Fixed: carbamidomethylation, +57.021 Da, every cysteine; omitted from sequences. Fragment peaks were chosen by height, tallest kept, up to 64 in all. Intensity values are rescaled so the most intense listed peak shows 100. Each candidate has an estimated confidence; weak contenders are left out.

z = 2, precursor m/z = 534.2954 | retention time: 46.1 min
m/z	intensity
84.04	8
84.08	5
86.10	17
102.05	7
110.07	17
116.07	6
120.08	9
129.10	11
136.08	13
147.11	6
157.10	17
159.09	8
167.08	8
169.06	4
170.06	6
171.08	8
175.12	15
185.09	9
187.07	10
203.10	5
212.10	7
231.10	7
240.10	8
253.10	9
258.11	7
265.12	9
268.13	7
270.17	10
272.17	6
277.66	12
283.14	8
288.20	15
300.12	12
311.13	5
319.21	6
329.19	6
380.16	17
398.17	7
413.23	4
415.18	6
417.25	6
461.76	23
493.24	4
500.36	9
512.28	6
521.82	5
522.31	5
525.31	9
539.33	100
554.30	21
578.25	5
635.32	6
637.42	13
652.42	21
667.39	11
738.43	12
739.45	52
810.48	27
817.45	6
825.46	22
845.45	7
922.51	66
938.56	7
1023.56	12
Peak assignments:
  175.12 y1
  272.17 y2
  329.19 y3
  539.33 y5
  270.17 y5^2+
  652.42 y6
  739.45 y7
  810.48 y8
  187.07 b2
  258.11 b3
  522.31 y5-NH3
  169.06 b2-H2O
  240.10 b3-H2O
  311.13 b4-H2O
  398.17 b5-H2O
  102.05 a1
  84.04 imm E-H2O
  86.10 imm L/I
Proposed peptide: EGAASLPLGPR [0.99]
Modified residues: none; Chemical formula: C46H78N14O15; Monoisotopic mass: 1066.5771 Da; Explained intensity: 39%; Backbone bonds with an ion: 8 of 10; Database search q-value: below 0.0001; Precursor neutral mass: 1066.576 Da; Residues whose order the peaks leave open: E1-G2, P7-L8

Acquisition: The sample was prepared from Toxoplasma gondii ME49. Sample conditions: strain: ME49; extract: in-gel tryptic digest. The peptides come from proteins digested with trypsin. The experiment used Orbitrap Eclipse as its mass spectrometer.